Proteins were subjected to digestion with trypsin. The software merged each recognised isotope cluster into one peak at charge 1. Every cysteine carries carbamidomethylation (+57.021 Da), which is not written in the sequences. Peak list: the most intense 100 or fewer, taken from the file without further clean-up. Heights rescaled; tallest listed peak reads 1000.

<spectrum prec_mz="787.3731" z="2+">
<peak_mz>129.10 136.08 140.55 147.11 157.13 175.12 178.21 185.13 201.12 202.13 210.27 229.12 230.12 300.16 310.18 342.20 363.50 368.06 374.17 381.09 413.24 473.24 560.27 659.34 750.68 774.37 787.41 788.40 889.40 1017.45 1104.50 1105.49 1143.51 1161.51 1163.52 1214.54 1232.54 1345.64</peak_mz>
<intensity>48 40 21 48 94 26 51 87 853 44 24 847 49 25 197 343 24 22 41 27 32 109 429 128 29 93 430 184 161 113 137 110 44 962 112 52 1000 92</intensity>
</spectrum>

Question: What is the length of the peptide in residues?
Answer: 14 residues.

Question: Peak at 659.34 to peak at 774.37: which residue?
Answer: Observed difference: 115.03. Matching residue: aspartate (D). Residue mass: 115.03.

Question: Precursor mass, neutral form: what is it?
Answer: A neutral mass of 1572.732 Da follows from (m/z − 1.00728) × 2.

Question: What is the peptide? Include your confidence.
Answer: DIIAGSQDDVSYYK (very strong, 99%)

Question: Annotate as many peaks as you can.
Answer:
y11 1232.54
y10 1161.51
a2 201.12
b2 229.12
y4 560.27
b3 342.20
y2 310.18
y7 889.40
y9 1104.50
y5 659.34
y8 1017.45
y3 473.24
IA-CO internal 157.13
y6 774.37
y12 1345.64
IA internal 185.13
y11-H2O 1214.54
b2 isotope 230.12
y1 147.11
y1-H2O 129.10
y10-H2O 1143.51
a2 isotope 202.13
Imm-Y 136.08
b4 413.24

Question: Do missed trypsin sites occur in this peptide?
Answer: Count: 0.

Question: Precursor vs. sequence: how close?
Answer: That is an error of +0.6 ppm, since the calculated m/z is 787.3727.

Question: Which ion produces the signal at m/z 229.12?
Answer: m/z 229.12 is assigned as b2, that is, the first 2 residues (DI), charge 1+.

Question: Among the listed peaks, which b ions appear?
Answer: b2, b3 and b4.